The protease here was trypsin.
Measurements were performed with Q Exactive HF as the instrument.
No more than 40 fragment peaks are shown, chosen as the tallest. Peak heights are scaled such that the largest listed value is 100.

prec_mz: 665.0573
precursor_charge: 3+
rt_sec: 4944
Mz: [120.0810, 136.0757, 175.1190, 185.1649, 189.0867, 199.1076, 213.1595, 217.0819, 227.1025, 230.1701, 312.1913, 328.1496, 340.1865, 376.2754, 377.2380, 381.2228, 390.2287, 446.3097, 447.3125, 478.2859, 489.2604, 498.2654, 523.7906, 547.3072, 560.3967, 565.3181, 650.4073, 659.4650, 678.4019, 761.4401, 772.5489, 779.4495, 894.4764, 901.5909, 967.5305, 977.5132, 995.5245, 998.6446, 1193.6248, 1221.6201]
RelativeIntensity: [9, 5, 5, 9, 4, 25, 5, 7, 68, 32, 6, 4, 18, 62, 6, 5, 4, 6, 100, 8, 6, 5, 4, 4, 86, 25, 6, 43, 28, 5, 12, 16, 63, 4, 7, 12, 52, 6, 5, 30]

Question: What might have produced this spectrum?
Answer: {"[+229.1629]-FTSITDTPEIVLAK[+229.1629]": 0.99}

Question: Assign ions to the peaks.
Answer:
immonium F	120.08
internal IV-CO	185.16
internal TS	189.09
internal TP	199.11
internal IV	213.16
internal TD	217.08
internal PE	227.10
intact tag	230.17
internal TPE	328.15
internal PEI	340.19
y1	376.28
b1	377.24
y2	447.31
b2	478.29
b3-H2O	547.31
y3	560.40
b3	565.32
a4	650.41
y4	659.47
b4	678.40
b5-H2O	761.44
y5	772.55
b5	779.45
b6	894.48
y6	901.59
a7	967.53
b7-H2O	977.51
b7	995.52
y7	998.64
a9	1193.62
b9	1221.62

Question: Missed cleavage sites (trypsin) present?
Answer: No site was missed.